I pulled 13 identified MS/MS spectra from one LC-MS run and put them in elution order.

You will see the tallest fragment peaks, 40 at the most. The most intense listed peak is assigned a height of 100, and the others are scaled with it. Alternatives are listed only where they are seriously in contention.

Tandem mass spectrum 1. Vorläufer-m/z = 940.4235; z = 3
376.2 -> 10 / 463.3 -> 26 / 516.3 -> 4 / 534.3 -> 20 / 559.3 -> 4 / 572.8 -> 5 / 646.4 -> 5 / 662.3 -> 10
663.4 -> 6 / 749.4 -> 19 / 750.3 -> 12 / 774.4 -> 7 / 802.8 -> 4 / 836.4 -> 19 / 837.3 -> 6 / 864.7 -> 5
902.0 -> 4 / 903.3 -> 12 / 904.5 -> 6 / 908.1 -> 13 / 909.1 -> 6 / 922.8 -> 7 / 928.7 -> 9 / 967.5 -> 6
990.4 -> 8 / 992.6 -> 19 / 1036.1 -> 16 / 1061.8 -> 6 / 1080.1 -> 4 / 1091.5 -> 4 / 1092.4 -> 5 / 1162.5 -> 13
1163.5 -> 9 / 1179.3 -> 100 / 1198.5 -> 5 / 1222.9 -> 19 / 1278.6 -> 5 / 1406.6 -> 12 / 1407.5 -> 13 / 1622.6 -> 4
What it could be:
  (tmt)-SQNSQESTADESEDDMSSQASK(tmt) 99%
Precursor mass error: +1.2 ppm
Cleavages seen: 16 of 21
Protein's organism: Homo sapiens
Stretches of unproven order: S1-N3, D10-E11, S12-E13
Assigned peaks: y1 = 376.2, y2 = 463.3, y3-H2O = 516.3, y3 = 534.3, b3 = 559.3, b4 = 646.4, y4 = 662.3, y5 = 749.4, y5 isotope = 750.3, b5 = 774.4, b13-H2O++ = 802.8, y6 = 836.4, y6 isotope = 837.3, y14++ = 864.7, b6 = 903.3, b6 isotope = 904.5, y7 = 967.5, b7 = 990.4, b16++ = 992.6, b17++ = 1036.1, b8 = 1091.5, b9 = 1162.5, b9 isotope = 1163.5, b20++ = 1179.3, b21++ = 1222.9, b11 = 1406.6, b11 isotope = 1407.5, b13 = 1622.6

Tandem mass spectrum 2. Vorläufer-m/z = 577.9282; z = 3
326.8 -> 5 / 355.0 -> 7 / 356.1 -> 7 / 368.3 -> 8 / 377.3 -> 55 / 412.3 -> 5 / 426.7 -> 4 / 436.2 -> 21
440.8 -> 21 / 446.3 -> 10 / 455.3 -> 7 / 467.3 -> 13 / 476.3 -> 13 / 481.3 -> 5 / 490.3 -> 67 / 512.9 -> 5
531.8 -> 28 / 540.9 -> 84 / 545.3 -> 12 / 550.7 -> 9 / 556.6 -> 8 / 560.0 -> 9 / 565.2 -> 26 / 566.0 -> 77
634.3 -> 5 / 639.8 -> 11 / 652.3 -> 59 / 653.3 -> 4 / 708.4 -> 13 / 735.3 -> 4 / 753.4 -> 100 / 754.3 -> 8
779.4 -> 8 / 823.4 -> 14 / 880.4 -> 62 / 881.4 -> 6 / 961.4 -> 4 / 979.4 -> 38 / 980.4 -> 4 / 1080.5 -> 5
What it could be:
  (tmt)-EDAYDGVTSENM(ox)R 99%
Precursor mass error: +0.4 ppm
Cleavages seen: 9 of 12
Protein's organism: Homo sapiens
Stretches of unproven order: E1-A3, N11-M12
Assigned peaks: y5++ = 326.8, y6-H2O++ = 368.3, y6++ = 377.3, y7++ = 426.7, y3 = 436.2, b6++ = 440.8, a2 or y8-H2O++ = 446.3, y8++ = 455.3, b7-H2O++ = 481.3, b7++ = 490.3, y9++ = 512.9, b8-H2O++ = 531.8, b8++ = 540.9, b3 = 545.3, y4 = 565.2, y5-H2O = 634.3, b10-H2O++ = 639.8, y5 = 652.3, y5 isotope = 653.3, b4 = 708.4, y6-H2O = 735.3, y6 = 753.4, y6 isotope = 754.3, b12++ = 779.4, b5 = 823.4, b6 = 880.4, b6 isotope = 881.4, b7-H2O = 961.4, b7 = 979.4, b7 isotope = 980.4, b8 = 1080.5

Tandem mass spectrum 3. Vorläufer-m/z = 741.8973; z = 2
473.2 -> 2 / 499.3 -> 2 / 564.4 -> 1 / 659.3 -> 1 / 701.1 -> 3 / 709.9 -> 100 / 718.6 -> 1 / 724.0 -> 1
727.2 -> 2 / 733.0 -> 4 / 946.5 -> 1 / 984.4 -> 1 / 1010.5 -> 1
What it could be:
  (tmt)-NEGEM(ox)ITSK(tmt) 90%
Precursor mass error: -0.1 ppm
Cleavages seen: 1 of 8
Protein's organism: Homo sapiens
Stretches of unproven order: N1-I6, T7-K9
Assigned peaks: y3 = 564.4, prec-H2O++ = 733.0

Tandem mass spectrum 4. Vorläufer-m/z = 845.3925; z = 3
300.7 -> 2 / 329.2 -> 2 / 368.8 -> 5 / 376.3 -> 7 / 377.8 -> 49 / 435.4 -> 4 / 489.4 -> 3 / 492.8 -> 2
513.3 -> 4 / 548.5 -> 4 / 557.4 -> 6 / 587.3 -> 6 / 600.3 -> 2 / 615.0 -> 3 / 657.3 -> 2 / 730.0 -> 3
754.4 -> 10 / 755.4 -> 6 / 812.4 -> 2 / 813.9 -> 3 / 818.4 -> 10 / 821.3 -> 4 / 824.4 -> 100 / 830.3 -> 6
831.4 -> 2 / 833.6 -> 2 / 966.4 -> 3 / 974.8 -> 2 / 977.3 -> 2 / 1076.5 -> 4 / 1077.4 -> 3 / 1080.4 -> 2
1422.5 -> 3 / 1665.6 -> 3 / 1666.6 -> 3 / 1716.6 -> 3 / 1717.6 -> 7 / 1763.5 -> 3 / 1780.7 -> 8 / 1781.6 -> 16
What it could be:
  (tmt)-ELDQDM(ox)VTEDEDDPGSHK(tmt) 99%
Precursor mass error: +1.0 ppm
Cleavages seen: 13 of 17
Protein's organism: Homo sapiens
Stretches of unproven order: E1-D3, Q4-D5, T8-E9
Assigned peaks: y3++ = 300.7, y4++ = 329.2, y1 = 376.3, y5++ = 377.8, y6++ = 435.4, y7++ = 492.8, y2 = 513.3, y8++ = 557.4, b3 = 587.3, y3 = 600.3, y9++ = 615.0, y4 = 657.3, y11++ = 730.0, y5 = 754.4, y5 isotope = 755.4, b5-H2O = 812.4, b12-H2O++ = 824.4, b5 = 830.3, b5 isotope = 831.4, y7-H2O = 966.4, b6 = 977.3, b7 = 1076.5, b7 isotope = 1077.4, b12 = 1665.6, b12 isotope = 1666.6, b13 = 1780.7

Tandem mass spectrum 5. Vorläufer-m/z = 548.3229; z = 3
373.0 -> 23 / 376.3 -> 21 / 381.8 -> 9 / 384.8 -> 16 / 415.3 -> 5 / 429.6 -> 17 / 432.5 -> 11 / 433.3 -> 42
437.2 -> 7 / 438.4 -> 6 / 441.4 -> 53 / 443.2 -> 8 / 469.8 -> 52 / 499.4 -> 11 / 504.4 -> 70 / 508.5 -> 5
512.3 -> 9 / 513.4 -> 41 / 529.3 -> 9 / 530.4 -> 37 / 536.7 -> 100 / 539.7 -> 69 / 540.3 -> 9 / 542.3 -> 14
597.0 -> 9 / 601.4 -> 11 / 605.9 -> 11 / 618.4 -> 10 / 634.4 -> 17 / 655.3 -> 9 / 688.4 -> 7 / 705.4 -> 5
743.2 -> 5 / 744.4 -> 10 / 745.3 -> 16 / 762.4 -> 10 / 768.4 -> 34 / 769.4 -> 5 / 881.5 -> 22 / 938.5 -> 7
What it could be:
  (tmt)-QAPEILGSANGK(tmt) 99%
Precursor mass error: +0.8 ppm
Cleavages seen: 7 of 11
Protein's organism: Homo sapiens
Stretches of unproven order: Q1-E4, A9-N10
Assigned peaks: y1 = 376.3, y6++ = 381.8, y2-H2O = 415.3, b6-H2O++ = 432.5, y2 = 433.3, b6++ = 441.4, b7++ = 469.8, b8-H2O++ = 504.4, b8++ = 513.4, y3-H2O = 529.3, prec-H2O+++ = 542.3, b10-H2O++ = 597.0, y4-NH3 = 601.4, b10++ = 605.9, y4 = 618.4, b11++ or y11-H2O++ = 634.4, b4 = 655.3, y5-NH3 = 688.4, y5 = 705.4, y6 = 762.4, b5 = 768.4, b5 isotope = 769.4, b6 = 881.5, b7 = 938.5

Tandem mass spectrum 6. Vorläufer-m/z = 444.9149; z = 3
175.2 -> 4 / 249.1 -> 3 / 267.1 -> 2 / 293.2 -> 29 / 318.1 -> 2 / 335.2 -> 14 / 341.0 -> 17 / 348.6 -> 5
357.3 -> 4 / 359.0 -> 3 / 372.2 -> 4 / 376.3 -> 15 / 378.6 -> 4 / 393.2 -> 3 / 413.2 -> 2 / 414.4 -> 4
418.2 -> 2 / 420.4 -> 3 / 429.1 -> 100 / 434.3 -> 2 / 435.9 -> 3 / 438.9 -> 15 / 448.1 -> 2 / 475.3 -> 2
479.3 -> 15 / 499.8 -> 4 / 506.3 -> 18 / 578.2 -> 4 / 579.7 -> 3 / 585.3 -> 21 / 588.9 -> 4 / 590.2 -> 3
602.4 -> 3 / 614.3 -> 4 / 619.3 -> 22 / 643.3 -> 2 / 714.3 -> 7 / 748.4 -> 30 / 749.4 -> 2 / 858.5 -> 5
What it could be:
  (tmt)-YLLEHLC(cam)R 99%
Precursor mass error: +0.4 ppm
Cleavages seen: 7 of 7
Protein's organism: Homo sapiens
Stretches of unproven order: none
Assigned peaks: y1 = 175.2, y4++ = 293.2, y2-NH3 = 318.1, y2 = 335.2, b1 = 393.2, y6++ = 414.4, prec-H2O+++ = 438.9, y3 = 448.1, b6++ = 499.8, b2 = 506.3, y4 = 585.3, b3 = 619.3, y5 = 714.3, b4 = 748.4, b4 isotope = 749.4

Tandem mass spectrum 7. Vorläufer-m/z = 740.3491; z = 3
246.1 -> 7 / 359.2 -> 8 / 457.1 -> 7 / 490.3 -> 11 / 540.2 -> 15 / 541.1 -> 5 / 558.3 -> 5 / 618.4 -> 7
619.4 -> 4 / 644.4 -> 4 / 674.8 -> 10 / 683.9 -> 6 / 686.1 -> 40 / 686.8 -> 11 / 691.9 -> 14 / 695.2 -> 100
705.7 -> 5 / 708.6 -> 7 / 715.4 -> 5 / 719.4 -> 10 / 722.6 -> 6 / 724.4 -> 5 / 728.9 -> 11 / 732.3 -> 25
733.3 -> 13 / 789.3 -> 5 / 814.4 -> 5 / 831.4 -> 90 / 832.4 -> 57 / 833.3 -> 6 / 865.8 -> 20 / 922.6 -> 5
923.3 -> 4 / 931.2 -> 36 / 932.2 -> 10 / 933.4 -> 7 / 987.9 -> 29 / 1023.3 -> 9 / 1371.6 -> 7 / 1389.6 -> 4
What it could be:
  (tmt)-EEDEVPDDETVNQMIAR 90%
Precursor mass error: -0.3 ppm
Cleavages seen: 6 of 16
Protein's organism: Homo sapiens
Stretches of unproven order: E1-E9, V11-N12, M14-I15
Assigned peaks: y2 = 246.1, y4 = 490.3, y5 = 618.4, b9++ = 644.4, b10-H2O++ or y12-H2O++ = 686.1, y12++ or b10++ = 695.2, y6 or b4 = 732.3, y7-NH3 = 814.4, y7 = 831.4, y7 isotope = 832.4, b13++ = 865.8, y16++ or b14++ = 931.2, b15++ = 987.9, b16++ = 1023.3, y12-NH3 = 1371.6

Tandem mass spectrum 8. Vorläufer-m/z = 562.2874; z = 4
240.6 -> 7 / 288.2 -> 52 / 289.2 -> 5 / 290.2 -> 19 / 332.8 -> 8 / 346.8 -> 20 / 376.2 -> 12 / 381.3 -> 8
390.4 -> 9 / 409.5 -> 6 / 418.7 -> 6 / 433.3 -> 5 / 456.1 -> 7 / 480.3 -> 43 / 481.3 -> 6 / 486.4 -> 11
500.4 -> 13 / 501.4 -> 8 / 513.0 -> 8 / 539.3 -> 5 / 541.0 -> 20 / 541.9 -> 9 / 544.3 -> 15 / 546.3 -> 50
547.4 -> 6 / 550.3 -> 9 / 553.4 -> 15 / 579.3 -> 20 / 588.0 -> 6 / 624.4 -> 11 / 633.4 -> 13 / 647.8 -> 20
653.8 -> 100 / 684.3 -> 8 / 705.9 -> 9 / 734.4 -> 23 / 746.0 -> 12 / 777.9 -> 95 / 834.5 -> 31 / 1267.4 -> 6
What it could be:
  (tmt)-IHVLSGYLM(ox)C(cam)SHAEDLR 90%
Precursor mass error: +0.8 ppm
Cleavages seen: 7 of 16
Protein's organism: Homo sapiens
Stretches of unproven order: I1-H2, L8-D15, L16-R17
Assigned peaks: b2++ = 240.6, y2 = 288.2, b3++ = 290.2, b4++ = 346.8, b5-H2O++ = 381.3, b5++ = 390.4, b6++ = 418.7, b2 = 480.3, b2 isotope = 481.3, b7++ = 500.4, b3 = 579.3, y10++ = 624.4, b15+++ = 653.8, y11++ = 705.9, y12++ = 734.4, y13++ = 777.9, y14++ = 834.5

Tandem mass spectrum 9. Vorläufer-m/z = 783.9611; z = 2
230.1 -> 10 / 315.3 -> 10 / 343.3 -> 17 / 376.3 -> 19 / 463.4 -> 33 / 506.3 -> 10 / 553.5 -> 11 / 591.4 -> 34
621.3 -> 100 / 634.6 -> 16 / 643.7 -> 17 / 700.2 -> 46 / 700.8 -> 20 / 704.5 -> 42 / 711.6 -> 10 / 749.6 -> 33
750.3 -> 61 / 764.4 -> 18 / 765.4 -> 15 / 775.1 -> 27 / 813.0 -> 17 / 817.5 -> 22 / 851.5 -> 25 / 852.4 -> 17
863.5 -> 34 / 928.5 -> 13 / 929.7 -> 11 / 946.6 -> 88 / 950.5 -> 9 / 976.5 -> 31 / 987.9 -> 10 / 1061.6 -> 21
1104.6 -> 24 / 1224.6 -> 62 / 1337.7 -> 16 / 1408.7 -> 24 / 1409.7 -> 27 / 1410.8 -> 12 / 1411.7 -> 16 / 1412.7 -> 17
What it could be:
  (tmt)-IYDEILQSK(tmt) 99%
Precursor mass error: +0.4 ppm
Cleavages seen: 8 of 8
Protein's organism: Homo sapiens
Stretches of unproven order: none
Assigned peaks: a1 = 315.3, b1 = 343.3, y1 = 376.3, y2 = 463.4, b2 = 506.3, y3 = 591.4, b3 = 621.3, y4 = 704.5, b4 = 750.3, prec-H2O++ = 775.1, y5 = 817.5, b5 = 863.5, y6-H2O = 928.5, y6 = 946.6, b6 = 976.5, y7 = 1061.6, b7 = 1104.6, y8 = 1224.6

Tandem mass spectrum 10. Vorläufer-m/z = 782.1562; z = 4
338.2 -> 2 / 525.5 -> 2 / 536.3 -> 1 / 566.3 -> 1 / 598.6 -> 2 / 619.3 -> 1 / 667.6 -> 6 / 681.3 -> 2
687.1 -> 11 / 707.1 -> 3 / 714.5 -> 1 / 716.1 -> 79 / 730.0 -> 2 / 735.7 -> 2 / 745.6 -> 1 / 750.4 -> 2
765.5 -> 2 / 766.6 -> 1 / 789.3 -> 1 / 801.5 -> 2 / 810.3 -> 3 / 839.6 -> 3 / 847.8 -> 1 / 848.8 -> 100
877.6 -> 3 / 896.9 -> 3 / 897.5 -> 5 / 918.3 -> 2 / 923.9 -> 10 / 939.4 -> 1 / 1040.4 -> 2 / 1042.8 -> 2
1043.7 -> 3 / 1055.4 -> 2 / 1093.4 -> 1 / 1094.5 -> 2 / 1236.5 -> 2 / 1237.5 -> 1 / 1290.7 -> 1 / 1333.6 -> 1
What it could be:
  (tmt)-ILPPDQRPPEPPEPPPVTEEDLDYR 99%
Precursor mass error: +1.2 ppm
Cleavages seen: 5 of 24
Protein's organism: Homo sapiens
Stretches of unproven order: I1-E10, P11-E13, P15-V17, T18-E19, E20-R25
Assigned peaks: y11++ = 667.6, b10++ = 687.1, y12++ = 716.1, y6 = 810.3, b13-H2O++ = 839.6, b13++ = 848.8, y15++ = 877.6, b14++ = 896.9, b17++ = 1043.7

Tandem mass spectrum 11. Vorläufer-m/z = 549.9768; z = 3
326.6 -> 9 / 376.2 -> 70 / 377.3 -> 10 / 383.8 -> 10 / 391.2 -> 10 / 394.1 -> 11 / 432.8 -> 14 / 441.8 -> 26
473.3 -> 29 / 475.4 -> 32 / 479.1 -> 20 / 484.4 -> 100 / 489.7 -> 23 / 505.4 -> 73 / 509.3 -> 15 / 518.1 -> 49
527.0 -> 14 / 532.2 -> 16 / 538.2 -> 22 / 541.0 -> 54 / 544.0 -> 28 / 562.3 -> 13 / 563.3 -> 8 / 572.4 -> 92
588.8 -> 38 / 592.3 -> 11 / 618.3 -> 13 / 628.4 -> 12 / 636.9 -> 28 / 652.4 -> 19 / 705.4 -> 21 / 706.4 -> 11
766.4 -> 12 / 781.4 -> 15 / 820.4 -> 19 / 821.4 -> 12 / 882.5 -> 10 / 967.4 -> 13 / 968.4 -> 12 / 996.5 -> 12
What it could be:
  (tmt)-IFQYTNFEK(tmt) 99%
Precursor mass error: +0.7 ppm
Cleavages seen: 6 of 8
Protein's organism: Homo sapiens
Stretches of unproven order: I1-Q3
Assigned peaks: y1 = 376.2, y1 isotope = 377.3, y4++ = 383.8, b4++ = 391.2, b5-H2O++ = 432.8, b5++ = 441.8, y2 = 505.4, prec-H2O+++ = 544.0, b7++ = 572.4, b3 = 618.3, b8++ = 636.9, y3 = 652.4, y4 = 766.4, b4 = 781.4, b5 = 882.5, b6 = 996.5

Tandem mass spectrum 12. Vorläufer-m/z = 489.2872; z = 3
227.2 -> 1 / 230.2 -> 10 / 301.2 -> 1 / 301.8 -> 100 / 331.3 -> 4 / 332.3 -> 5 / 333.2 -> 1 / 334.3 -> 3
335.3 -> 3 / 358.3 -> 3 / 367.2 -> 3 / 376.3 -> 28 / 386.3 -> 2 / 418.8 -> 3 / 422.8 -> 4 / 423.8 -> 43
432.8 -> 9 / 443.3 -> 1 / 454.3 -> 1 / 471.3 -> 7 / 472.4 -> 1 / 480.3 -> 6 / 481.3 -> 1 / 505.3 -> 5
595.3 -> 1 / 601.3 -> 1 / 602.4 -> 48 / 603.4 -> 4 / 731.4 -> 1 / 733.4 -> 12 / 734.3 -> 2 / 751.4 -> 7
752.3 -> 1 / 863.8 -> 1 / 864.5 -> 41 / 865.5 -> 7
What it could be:
  (tmt)-TWFSIPEK(tmt) 99%
Precursor mass error: +1.0 ppm
Cleavages seen: 5 of 7
Stretches of unproven order: W2-S4
Assigned peaks: y3++ = 301.8, b1 = 331.3, b4-H2O++ = 367.2, y1 = 376.3, b5-H2O++ = 423.8, b5++ = 432.8, y2 = 505.3, y3 = 602.4, y3 isotope = 603.4, b4-H2O = 733.4, b4-H2O isotope = 734.3, b4 = 751.4, b4 isotope = 752.3, b5 = 864.5, b5 isotope = 865.5

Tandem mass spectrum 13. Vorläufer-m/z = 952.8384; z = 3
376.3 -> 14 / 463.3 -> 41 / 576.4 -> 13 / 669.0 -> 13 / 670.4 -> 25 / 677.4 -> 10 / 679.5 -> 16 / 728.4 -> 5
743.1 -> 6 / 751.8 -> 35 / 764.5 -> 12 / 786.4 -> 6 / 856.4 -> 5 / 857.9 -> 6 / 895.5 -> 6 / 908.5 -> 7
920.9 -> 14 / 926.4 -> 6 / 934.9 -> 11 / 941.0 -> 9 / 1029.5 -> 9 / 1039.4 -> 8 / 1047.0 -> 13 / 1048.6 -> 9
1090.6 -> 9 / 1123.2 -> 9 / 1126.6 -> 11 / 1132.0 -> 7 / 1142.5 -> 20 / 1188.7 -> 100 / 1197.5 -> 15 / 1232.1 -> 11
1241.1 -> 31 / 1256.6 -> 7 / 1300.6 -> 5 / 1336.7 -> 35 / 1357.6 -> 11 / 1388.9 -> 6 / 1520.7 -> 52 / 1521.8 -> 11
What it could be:
  (tmt)-QQATQGWINTYPLSSGMSTISK(tmt) 99%
Precursor mass error: +1.4 ppm
Cleavages seen: 14 of 21
Protein's organism: Homo sapiens
Stretches of unproven order: Q1-Q5, G6-W7, P12-L13, S15-G16
Assigned peaks: y1 = 376.3, y2 = 463.3, y3 = 576.4, y11++ = 669.0, y4 = 677.4, b10++ = 679.5, b11-H2O++ = 751.8, y5 = 764.5, b5 = 786.4, y14++ = 857.9, y6 = 895.5, b7 = 1029.5, y8 = 1039.4, b17++ = 1047.0, b18++ = 1090.6, y9 = 1126.6, b19-H2O++ = 1132.0, b8 = 1142.5, b20-H2O++ = 1188.7, b20++ = 1197.5, b21-H2O++ = 1232.1, b21++ = 1241.1, b9 = 1256.6, y11 = 1336.7, b10 = 1357.6, b11 = 1520.7, b11 isotope = 1521.8

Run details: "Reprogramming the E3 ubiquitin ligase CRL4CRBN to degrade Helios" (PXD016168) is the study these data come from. Species: Homo sapiens. Sample conditions: run type: fraction series; strain: Jurkat; material: cells; health: T-cell acute lymphoblastic leukemia cell line; time: 4 hours; tmt channels: vehicle (DMSO) x3, ALV1 1 µM, ALV2 1 µM; fraction: 1. Protease: trypsin. Instrument: Orbitrap Fusion Lumos (fragmentation by CID). Expect fragment mass errors of up to 0.5 m/z.